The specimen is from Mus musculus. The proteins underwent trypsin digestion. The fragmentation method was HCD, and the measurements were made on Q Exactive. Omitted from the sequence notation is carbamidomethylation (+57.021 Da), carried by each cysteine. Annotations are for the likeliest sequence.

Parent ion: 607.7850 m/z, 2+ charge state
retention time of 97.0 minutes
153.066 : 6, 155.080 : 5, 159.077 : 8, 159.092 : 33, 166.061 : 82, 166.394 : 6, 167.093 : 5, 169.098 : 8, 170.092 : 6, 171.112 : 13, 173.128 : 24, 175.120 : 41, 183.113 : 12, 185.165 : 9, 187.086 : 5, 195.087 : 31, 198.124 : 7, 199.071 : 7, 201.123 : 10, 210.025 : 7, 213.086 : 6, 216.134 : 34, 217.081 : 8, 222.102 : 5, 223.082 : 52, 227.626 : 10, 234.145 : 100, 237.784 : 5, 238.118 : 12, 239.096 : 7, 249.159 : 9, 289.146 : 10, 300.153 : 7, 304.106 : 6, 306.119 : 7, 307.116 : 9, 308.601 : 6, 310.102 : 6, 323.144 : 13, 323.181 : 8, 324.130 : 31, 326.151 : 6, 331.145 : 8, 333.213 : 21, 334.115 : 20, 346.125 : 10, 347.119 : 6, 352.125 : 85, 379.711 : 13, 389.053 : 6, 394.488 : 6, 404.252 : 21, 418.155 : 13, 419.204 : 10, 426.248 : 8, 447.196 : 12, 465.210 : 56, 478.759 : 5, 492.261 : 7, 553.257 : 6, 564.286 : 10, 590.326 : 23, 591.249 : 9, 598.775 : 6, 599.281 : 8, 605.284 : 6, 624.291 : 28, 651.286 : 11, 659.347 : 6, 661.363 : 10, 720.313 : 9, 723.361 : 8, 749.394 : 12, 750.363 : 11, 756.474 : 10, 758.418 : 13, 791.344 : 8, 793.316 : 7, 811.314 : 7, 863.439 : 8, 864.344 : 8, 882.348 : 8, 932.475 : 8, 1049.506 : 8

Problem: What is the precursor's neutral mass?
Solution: 1213.555 Da, found by subtracting 1.00728 from the m/z and multiplying the difference by 2.

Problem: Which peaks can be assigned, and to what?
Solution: {"234.145": "y2 +SK", "333.213": "y3 +V", "404.252": "y4 +A", "564.286": "y5 +C", "750.363": "y6 +W", "863.439": "y7 +L", "1049.506": "y9 +GE", "166.061": "b1 +(fo)-H", "223.082": "b2 +G", "352.125": "b3 +E", "465.210": "b4 +L", "651.286": "b5 +W", "326.151": "b5²⁺", "811.314": "b6 +C", "882.348": "b7 +A", "216.134": "y2-H2O", "334.115": "b3-H2O", "447.196": "b4-H2O", "793.316": "b6-H2O", "864.344": "b7-H2O", "195.087": "a2", "324.130": "a3", "598.775": "precursor-H2O²⁺", "599.281": "precursor-NH3²⁺", "171.112": "int. AV", "300.153": "int. GEL", "331.145": "int. CAV", "347.119": "int. WC", "418.155": "int. WCA", "159.092": "imm W"}

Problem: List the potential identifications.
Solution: (fo)-HGELWCAVSK [0.90]

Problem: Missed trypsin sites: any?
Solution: None present.

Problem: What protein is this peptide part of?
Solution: Pre-mRNA-processing factor 6 (Prpf6, Q91YR7), residues 908 to 917.